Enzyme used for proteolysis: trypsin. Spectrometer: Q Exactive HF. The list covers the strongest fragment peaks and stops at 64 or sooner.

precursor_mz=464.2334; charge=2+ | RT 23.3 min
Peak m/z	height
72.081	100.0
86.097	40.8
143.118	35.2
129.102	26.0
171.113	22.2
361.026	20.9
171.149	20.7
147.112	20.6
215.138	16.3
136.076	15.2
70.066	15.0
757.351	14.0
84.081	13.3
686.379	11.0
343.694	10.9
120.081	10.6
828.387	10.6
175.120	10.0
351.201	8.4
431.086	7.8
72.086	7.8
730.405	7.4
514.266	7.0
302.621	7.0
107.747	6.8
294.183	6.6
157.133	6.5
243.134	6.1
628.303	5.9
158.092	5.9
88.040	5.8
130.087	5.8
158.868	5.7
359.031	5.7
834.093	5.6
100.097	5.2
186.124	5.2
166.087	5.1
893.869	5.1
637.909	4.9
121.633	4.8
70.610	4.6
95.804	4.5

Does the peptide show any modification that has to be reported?
No modification to report.

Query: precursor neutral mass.
926.452 Da. Working: subtract the proton mass 1.00728 from the m/z, then multiply by 2.

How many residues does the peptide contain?
8 residues long.

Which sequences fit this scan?
VAENYGFK [confident]

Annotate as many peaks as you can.
immonium V (72.081); immonium K-17 (84.081); immonium F (120.081); y1-18 (129.102); y1-17 (130.087); immonium Y (136.076); a2 (143.118); y1 (147.112); b2 (171.113); y2 (294.183); y3 (351.201); y4 (514.266); y5 (628.303); y6 (757.351); y7 (828.387)

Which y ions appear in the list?
y1, y2, y3, y4, y5, y6 and y7.